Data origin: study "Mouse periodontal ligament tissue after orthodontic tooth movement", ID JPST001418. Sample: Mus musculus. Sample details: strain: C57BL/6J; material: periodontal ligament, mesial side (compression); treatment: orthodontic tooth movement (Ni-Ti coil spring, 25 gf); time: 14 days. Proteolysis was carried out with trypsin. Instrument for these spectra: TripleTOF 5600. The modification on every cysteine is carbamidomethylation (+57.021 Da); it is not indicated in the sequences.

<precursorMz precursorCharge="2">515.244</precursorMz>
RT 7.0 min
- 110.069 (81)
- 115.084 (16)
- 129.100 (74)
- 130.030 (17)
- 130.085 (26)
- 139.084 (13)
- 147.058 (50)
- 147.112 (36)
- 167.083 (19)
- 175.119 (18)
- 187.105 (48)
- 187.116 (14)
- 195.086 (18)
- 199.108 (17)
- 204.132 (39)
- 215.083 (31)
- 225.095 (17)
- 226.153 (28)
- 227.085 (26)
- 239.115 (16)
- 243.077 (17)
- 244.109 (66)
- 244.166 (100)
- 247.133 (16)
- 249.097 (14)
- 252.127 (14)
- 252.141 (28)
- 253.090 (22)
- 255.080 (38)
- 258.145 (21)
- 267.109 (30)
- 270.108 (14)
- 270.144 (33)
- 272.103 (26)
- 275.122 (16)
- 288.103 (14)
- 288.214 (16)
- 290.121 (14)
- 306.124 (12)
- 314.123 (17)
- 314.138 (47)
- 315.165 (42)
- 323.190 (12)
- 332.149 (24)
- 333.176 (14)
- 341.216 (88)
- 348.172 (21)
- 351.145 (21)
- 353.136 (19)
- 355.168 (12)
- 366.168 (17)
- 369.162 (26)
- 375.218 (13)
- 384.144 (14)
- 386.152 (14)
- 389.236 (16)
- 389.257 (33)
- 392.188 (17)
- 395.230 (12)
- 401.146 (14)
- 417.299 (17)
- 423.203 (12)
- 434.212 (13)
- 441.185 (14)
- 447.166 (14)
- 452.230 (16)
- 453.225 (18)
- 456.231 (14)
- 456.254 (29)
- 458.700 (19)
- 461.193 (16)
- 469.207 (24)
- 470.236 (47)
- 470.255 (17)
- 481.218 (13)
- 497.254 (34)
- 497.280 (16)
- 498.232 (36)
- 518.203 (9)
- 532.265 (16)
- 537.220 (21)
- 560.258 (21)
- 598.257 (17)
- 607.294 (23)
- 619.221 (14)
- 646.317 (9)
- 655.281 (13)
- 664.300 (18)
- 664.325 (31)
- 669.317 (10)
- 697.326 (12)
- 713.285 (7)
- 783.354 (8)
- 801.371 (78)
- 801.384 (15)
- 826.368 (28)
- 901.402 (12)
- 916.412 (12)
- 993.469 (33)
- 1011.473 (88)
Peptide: IDHGHHEGK
Est. probability: 99%
Formula: C43H64N16O14
Theoretical neutral mass: 1028.4788 Da
Share of listed intensity explained: 28%
Bond coverage: 8 of 8
Residues the ladder does not order: none
Peaks accounted for:
110.069 → imm H
130.085 → y(1)-NH3
147.112 → y(1)
187.105 → y(2)-NH3
204.132 → y(2)
315.165 → y(3)-H2O
333.176 → y(3)
348.172 → b(3)-H2O
392.188 → y(7)-H2O^2
423.203 → b(4)
452.230 → y(4)-H2O
458.700 → y(8)^2
469.207 → HGHH internal
470.236 → y(4)
532.265 → a(5)
560.258 → b(5)
607.294 → y(5)
646.317 → y(6)-H2O
664.325 → y(6)
669.317 → a(6)
697.326 → b(6)
783.354 → y(7)-H2O
801.371 → y(7)
826.368 → b(7)
916.412 → y(8)